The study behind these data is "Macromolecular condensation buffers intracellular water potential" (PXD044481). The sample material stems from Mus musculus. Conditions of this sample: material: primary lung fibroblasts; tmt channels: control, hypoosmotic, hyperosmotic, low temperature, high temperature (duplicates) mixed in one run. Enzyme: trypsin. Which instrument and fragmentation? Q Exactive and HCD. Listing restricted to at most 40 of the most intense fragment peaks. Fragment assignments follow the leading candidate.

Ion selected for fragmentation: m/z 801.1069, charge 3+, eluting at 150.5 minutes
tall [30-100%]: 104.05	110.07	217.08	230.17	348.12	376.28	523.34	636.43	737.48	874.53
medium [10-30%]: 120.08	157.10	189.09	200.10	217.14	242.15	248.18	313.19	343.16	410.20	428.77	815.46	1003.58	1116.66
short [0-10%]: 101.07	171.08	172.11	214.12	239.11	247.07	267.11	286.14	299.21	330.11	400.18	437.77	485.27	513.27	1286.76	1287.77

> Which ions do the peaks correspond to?
376.28 (y1 +K[TMT6plex]); 523.34 (y2 +F); 636.43 (y3 +L); 737.48 (y4 +T); 874.53 (y5 +H); 437.77 (y5(2+)); 1003.58 (y6 +E); 1116.66 (y7 +L); 1286.76 (y9 +GI); 217.08 (b2 +TD); 348.12 (b3 +M); 428.77 (y5-18(2+)); 330.11 (b3-18); 189.09 (a2); 157.10 (internal GV); 172.11 (internal QA-28); 200.10 (internal QA); 214.12 (internal GGV); 239.11 (internal HT); 242.15 (internal IQ); 247.07 (internal DM); 267.11 (internal EH); 286.14 (internal GVE); 313.19 (internal IQA); 343.16 (internal GGVE); 101.07 (imm. Q); 104.05 (imm. M); 110.07 (imm. H); 120.08 (imm. F); 230.17 (whole tag); 1287.77 (y9 iso1)

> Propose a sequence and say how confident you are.
TDMIQALGGVEGILEHTLFK[TMT6plex]
Match confidence: very strong